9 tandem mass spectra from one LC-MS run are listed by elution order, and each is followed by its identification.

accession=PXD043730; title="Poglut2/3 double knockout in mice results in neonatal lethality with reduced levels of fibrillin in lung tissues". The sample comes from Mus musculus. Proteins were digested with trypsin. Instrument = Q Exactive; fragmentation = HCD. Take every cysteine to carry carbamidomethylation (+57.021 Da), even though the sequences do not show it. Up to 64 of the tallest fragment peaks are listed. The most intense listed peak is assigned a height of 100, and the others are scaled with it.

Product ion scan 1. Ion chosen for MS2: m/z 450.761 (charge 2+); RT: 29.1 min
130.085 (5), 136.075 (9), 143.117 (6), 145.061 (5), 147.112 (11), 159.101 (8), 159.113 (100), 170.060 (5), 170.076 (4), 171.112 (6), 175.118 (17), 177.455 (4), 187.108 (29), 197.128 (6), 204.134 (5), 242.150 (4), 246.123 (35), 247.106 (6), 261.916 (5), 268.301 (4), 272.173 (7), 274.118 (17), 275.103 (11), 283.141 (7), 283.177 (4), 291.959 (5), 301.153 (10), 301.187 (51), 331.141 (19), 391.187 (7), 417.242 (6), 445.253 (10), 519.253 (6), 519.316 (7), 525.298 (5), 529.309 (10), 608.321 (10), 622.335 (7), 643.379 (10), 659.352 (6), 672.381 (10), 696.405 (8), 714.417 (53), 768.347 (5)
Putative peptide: SVATQLPGK [high, 98%]
Formula: C39H69N11O13; Order taken from the database: S1-V2, T4-L6
Identified fragments: 159.113 (a(2)+); 714.417 (y(7)+); 301.187 (y(3)+); 187.108 (b(2)+); 147.112 (y(1)+); 643.379 (y(6)+); 301.153 (int(ATQ)); 696.405 (y(7)-H2O+); 283.141 (int(ATQ-H2O)); 171.112 (int(VA)); 143.117 (int(VA-CO)); 130.085 (y(1)-NH3+); 204.134 (y(2)+); 525.298 (y(5)-NH3+); 242.150 (int(QL)); 283.177 (y(3)-H2O+)

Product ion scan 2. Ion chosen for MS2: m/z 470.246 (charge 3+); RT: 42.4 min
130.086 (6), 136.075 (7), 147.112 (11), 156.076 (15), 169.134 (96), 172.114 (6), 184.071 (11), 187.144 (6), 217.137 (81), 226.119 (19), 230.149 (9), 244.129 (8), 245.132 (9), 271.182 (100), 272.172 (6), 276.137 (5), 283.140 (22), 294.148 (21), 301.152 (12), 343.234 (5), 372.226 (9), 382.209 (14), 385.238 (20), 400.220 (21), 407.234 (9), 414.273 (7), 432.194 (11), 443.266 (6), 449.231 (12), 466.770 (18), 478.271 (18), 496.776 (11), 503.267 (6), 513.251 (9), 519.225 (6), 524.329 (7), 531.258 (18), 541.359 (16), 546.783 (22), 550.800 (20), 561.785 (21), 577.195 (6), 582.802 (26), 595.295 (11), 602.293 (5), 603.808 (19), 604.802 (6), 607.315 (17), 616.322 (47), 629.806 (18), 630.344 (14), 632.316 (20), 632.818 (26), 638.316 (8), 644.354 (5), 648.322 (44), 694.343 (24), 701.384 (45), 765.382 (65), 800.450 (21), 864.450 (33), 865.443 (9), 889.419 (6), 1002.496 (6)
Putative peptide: IMGDKVASEALM(ox)K [high, 99%]
Formula: C59H105N15O20S2; Order taken from the database: G3-D4
Identified fragments: 217.137 (a(2)+); 765.382 (y(7)+); 616.322 (y(12)-CH4SO++); 701.384 (y(7)-CH4SO+); 648.322 (y(12)++); 864.450 (y(8)+); 582.802 (y(11)++); 694.343 (y(6)+); 800.450 (y(8)-CH4SO+); 294.148 (y(2)+); 400.220 (int(GDKV)); 550.800 (y(11)-CH4SO++); 478.271 (y(4)+); 607.315 (y(5)+); 630.344 (y(6)-CH4SO+); 301.152 (int(GDK)); 432.194 (int(MGDK)); 147.112 (y(1)+); 496.776 (y(9)++); 230.149 (y(2)-CH4SO+); 407.234 (y(3)+); 245.132 (b(2)+); 414.273 (y(4)-CH4SO+); 130.086 (y(1)-NH3+); 1002.496 (b(10)+); 343.234 (y(3)-CH4SO+); 644.354 (b(6)+); 276.137 (y(2)-H2O+)

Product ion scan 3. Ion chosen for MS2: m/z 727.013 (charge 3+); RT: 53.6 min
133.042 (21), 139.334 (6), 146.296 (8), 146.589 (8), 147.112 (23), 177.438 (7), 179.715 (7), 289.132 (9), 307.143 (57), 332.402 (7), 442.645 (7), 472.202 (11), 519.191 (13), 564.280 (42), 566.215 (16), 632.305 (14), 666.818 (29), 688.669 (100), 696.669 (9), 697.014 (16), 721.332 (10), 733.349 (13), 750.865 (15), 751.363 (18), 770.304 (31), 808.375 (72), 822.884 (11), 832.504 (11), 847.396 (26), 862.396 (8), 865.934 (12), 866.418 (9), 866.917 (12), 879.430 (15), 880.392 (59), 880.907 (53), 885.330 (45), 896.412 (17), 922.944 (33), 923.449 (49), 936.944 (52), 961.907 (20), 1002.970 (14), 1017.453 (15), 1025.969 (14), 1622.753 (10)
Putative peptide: DYRGRPWCLQPADSGLCK [fairly high, 90%]
Formula: C93H143N29O28S2; Order taken from the database: Y2-Q10, P11-A12, S14-G15
Identified fragments: 688.669 (y(17)+++); 808.375 (b(13)++); 880.392 (b(15)++); 307.143 (y(2)+); 936.944 (b(16)++); 564.280 (y(5)+); 666.818 (b(10)++); 847.396 (y(8)+); 147.112 (y(1)+); 133.042 (imm(C(cam))); 751.363 (b(12)++ isotope); 750.865 (b(12)++); 721.332 (p-NH3+++); 289.132 (y(2)-H2O+)

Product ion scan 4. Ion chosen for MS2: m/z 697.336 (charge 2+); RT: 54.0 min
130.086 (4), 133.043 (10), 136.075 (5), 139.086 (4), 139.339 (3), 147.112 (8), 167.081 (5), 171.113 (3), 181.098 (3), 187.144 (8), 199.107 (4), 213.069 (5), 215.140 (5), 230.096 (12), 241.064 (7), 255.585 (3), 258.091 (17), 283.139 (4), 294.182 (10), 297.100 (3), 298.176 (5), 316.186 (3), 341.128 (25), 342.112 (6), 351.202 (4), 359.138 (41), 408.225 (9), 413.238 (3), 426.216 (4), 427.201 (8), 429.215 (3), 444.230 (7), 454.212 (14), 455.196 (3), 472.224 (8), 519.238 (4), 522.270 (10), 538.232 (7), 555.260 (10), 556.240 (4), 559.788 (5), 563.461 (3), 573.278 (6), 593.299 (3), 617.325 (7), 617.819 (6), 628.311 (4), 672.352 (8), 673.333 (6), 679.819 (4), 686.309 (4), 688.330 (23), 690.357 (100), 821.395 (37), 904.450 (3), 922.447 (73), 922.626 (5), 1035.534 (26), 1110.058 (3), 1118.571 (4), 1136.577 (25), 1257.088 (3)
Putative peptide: CPTLTMPANGGFK [high, 99%]
Formula: C60H96N16O18S2; Order taken from the database: none
Identified fragments: 690.357 (y(7)+); 922.447 (y(9)+); 359.138 (b(3)+); 821.395 (y(8)+); 1035.534 (y(10)+); 341.128 (b(3)-H2O+); 1136.577 (y(11)+); 688.330 (p-H2O++); 258.091 (b(2)+); 454.212 (b(4)-H2O+); 230.096 (a(2)+); 133.043 (a(1)+); 294.182 (y(2)+); 522.270 (y(5)+); 555.260 (b(5)-H2O+); 408.225 (y(4)+); 147.112 (y(1)+); 187.144 (int(TL-CO)); 472.224 (b(4)+); 444.230 (a(4)+); 617.325 (y(12)++); 673.333 (y(7)-NH3+); 573.278 (b(5)+); 215.140 (int(TL)); 298.176 (int(TLT-H2O)); 559.788 (y(11)-H2O++); 686.309 (b(6)-H2O+); 199.107 (int(PT)); 351.202 (y(3)+); 283.139 (int(PAN)); 130.086 (y(1)-NH3+); 1118.571 (y(11)-H2O+); 171.113 (int(PT-CO)); 904.450 (y(9)-H2O+); 181.098 (int(PT-H2O)); 316.186 (int(TLT)); 413.238 (int(PTLT)); 593.299 (y(6)+)

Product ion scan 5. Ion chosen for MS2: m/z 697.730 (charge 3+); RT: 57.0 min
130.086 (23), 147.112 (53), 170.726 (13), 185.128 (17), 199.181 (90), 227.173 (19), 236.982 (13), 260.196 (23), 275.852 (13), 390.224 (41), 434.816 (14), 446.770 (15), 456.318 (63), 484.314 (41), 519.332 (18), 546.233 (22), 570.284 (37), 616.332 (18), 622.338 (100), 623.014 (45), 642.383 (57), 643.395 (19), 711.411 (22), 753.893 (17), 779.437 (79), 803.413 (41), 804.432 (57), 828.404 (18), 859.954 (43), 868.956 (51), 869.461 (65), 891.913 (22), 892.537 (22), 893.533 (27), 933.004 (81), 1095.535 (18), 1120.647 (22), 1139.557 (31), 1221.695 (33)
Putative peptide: LIKEGETVTEVIHGEPVIK [high, 99%]
Formula: C94H159N23O30; Order taken from the database: G5-E6, T7-V8, E10-V11, G14-E15, P16-V17
Identified fragments: 622.338 (y(17)+++); 199.181 (a(2)+); 933.004 (y(17)++); 779.437 (y(7)+); 869.461 (y(16)++ isotope); 456.318 (y(4)+); 642.383 (y(6)+); 804.432 (y(15)++); 147.112 (y(1)+); 868.956 (y(16)++); 859.954 (y(16)-H2O++); 484.314 (b(4)+); 390.224 (y(7)++); 1221.695 (y(11)+); 260.196 (y(2)+); 130.086 (y(1)-NH3+); 892.537 (y(8)+); 711.411 (y(13)++); 1120.647 (y(10)+); 227.173 (b(2)+); 446.770 (y(8)++)

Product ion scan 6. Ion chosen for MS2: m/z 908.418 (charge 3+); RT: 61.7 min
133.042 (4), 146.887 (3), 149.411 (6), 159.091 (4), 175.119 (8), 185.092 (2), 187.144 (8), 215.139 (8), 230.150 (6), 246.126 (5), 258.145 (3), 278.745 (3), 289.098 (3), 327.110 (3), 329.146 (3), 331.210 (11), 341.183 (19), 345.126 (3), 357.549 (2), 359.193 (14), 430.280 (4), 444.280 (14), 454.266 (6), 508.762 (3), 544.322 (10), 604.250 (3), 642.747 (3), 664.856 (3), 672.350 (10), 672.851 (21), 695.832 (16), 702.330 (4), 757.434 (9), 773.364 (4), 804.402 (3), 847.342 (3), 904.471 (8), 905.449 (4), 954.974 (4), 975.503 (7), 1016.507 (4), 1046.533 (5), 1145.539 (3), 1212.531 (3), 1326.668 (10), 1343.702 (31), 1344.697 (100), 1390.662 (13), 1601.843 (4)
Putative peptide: VCQSNLAWSGTEPSCAAM(ox)NVNVGVR [fairly high, 90%]
Formula: C111H179N35O39S3; Order taken from the database: V1-L6, W8-E12, P13-C15, N19-V20, G23-V24
Identified fragments: 695.832 (y(13)++); 1390.662 (y(13)+); 331.210 (y(3)+); 544.322 (y(5)+); 1326.668 (y(13)-CH4SO+); 757.434 (y(7)+); 175.119 (y(1)+); 904.471 (y(8)+); 975.503 (y(9)+); 1046.533 (y(10)+); 133.042 (imm(C(cam))); 773.364 (b(7)+); 159.091 (imm(W)); 430.280 (y(4)+); 702.330 (b(6)+); 345.126 (int(PSC)); 327.110 (int(PSC-H2O))

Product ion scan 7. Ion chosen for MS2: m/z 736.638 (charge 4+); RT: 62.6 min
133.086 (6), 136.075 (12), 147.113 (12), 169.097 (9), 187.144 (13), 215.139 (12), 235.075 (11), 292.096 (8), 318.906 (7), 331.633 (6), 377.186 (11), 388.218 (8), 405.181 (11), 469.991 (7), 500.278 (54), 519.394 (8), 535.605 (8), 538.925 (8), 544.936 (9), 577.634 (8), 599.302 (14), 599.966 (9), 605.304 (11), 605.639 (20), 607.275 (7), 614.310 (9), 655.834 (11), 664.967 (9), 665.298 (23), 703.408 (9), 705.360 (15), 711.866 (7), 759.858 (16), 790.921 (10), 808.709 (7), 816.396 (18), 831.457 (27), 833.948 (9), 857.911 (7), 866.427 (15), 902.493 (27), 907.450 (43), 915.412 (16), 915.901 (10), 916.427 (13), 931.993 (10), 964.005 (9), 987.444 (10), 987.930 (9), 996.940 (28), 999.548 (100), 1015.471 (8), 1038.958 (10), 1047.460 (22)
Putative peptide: M(ox)SGIVTSTRPGYHDIVTIPAGATNIEVK [fairly high, 90%]
Formula: C128H211N35O42S; Order taken from the database: M1-S2, V5-D14, V16-I18, G21-V27
Identified fragments: 999.548 (y(10)+); 500.278 (y(10)++); 907.450 (b(17)-H2O++); 831.457 (y(8)+); 902.493 (y(9)+); 816.396 (b(15)++); 759.858 (b(14)++); 187.144 (int(TI-CO)); 215.139 (int(TI)); 136.075 (imm(Y)); 147.113 (y(1)+); 405.181 (b(4)+); 377.186 (a(4)+); 235.075 (b(2)+); 169.097 (int(PA)); 292.096 (b(3)+)

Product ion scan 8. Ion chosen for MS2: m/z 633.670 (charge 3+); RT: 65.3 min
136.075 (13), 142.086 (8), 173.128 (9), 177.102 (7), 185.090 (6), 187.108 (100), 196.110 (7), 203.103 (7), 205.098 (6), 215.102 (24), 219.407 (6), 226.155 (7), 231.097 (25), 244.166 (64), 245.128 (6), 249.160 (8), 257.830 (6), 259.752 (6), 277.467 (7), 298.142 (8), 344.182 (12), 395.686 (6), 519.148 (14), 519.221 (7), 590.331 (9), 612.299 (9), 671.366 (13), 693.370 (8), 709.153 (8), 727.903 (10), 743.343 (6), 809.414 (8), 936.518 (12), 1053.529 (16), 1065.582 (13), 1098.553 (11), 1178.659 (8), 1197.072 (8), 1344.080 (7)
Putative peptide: DVTELYLEGNHLTAVPK [fairly high, 90%]
Formula: C85H135N21O28; Order taken from the database: D1-V2, T3-E4, G9-V15, P16-K17
Identified fragments: 187.108 (a(2)+); 244.166 (y(2)+); 231.097 (int(TE)); 215.102 (b(2)+); 671.366 (y(12)++); 136.075 (imm(Y)); 1065.582 (y(10)+); 344.182 (int(TEL)); 936.518 (y(9)+); 727.903 (y(13)++); 249.160 (y(5)-H2O++); 298.142 (b(3)-H2O+); 1178.659 (y(11)+); 226.155 (y(2)-H2O+); 203.103 (int(TE-CO))

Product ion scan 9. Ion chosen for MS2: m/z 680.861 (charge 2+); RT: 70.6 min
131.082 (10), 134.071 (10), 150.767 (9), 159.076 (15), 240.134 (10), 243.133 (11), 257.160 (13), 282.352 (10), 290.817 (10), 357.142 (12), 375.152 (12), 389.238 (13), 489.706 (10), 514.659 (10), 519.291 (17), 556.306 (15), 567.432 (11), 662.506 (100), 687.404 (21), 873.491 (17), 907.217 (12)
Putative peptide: SADTLWGIQKEL [fairly high, 90%]
Formula: C61H97N15O20; Order taken from the database: S1-A2, D3-T4, G7-Q9, K10-L12
Identified fragments: 687.404 (y(6)+); 873.491 (y(7)+); 159.076 (b(2)+); 389.238 (y(3)+); 375.152 (b(4)+); 357.142 (b(4)-H2O+); 243.133 (y(2)-H2O+); 131.082 (a(2)+)